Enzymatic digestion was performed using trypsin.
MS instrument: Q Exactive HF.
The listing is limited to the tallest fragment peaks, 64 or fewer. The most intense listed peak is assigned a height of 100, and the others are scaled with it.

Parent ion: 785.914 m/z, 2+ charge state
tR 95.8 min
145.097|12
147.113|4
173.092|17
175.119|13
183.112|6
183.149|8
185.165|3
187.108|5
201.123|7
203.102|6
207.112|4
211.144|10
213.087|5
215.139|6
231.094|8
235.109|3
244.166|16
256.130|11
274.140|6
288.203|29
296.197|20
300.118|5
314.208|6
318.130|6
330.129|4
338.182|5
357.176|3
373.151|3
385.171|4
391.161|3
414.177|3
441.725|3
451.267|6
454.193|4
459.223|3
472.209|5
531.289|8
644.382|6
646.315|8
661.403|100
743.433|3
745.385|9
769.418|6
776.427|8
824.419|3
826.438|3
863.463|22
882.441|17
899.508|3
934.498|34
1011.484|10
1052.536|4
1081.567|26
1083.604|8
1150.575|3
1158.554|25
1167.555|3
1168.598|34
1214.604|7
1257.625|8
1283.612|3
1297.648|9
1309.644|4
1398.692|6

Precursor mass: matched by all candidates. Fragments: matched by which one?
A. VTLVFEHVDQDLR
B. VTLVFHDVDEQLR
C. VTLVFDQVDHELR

Which one? A, VTLVFEHVDQDLR. b and y ion matches: 14 for A, 8 for B and 8 for C.

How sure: firm
Assignments:
| m/z | ion |
|---|---|
| 175.119 | y1 |
| 183.112 | b2-H2O |
| 201.123 | b2 |
| 288.203 | y2 |
| 296.197 | b3-H2O |
| 314.208 | b3 |
| 357.176 | int. QDL |
| 414.177 | int. FEH |
| 441.725 | y7^2 |
| 531.289 | y4 |
| 646.315 | y5 |
| 745.385 | y6 |
| 826.438 | b7 |
| 882.441 | y7 |
| 1011.484 | y8 |
| 1158.554 | y9 |
| 1168.598 | b10 |
| 1257.625 | y10 |